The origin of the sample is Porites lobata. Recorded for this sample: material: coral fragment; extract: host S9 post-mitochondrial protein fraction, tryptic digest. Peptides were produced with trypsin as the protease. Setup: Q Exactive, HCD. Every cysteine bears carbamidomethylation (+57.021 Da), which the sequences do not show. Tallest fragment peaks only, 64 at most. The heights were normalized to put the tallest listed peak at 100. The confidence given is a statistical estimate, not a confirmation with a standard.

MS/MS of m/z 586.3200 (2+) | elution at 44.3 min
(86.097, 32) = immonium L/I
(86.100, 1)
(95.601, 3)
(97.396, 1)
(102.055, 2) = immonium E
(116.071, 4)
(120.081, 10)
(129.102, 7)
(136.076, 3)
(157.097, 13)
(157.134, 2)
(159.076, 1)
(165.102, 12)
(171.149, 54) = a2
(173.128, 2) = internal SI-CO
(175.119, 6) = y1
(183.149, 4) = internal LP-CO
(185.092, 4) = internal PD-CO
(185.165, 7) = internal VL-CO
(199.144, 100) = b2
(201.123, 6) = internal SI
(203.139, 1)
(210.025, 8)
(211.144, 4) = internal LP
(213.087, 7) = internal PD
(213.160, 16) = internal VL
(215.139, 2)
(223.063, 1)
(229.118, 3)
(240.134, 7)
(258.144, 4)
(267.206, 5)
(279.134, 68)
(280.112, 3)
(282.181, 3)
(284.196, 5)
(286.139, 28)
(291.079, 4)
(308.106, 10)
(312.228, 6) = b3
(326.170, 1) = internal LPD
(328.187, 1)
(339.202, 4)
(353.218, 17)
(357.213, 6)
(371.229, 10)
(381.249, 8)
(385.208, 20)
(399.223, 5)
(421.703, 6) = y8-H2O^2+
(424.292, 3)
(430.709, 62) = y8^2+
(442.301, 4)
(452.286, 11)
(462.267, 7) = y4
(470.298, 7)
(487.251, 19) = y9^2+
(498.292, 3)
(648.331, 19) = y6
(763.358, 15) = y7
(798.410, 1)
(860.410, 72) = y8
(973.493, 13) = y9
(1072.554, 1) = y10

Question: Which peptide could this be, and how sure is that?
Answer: VVLPDGESSIR
Estimated confidence: near certain
Runners-up: none found

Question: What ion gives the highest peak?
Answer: The peak at m/z 199.144 is b2: the first 2 residues (VV), charge 1+.

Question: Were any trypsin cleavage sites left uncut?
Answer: No missed cleavages.

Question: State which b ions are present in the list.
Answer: b2 and b3.

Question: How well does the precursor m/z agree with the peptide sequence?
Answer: Theoretical m/z 586.3195; mass error +0.8 ppm.